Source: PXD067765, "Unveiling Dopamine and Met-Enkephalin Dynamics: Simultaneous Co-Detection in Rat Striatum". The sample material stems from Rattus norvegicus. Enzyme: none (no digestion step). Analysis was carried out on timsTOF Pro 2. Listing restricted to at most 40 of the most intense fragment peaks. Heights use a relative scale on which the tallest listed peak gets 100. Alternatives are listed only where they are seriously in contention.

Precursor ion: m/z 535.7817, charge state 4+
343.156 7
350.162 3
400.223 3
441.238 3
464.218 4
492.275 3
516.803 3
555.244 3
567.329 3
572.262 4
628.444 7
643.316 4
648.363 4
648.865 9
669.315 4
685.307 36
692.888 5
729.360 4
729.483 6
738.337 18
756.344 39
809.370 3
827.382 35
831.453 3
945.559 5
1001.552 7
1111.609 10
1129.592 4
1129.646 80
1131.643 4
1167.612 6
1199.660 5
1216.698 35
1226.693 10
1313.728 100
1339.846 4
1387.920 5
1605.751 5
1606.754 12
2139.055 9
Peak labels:
- b7²⁺, 343.156
- y9²⁺, 516.803
- y5, 628.444
- y12-H2O²⁺, 648.363
- y12-NH3²⁺, 648.865
- b7, 685.307
- y13²⁺, 692.888
- y6, 729.483
- b8-H2O, 738.337
- b8, 756.344
- b9-H2O, 809.370
- b9, 827.382
- y8, 945.559
- y10, 1129.646
- y11-NH3, 1199.660
- y12, 1313.728
Top candidate: SPKAEDGAAPSPSSETPKKKK
Estimated probability: 0.90
Elemental formula: C91H154N26O33
Calculated monoisotopic mass: 2139.1172 Da
Error: -9.1 ppm
Intensity explained: 70%
Bond coverage: 8 of 20
From protein: Myristoylated alanine-rich C-kinase substrate (Marcks, P30009)
Position in protein: 128-148
Observed mass: 2139.098 Da
Order not fixed by the main ion series: S1-G7, P10-S11, S14-E15, P17-K21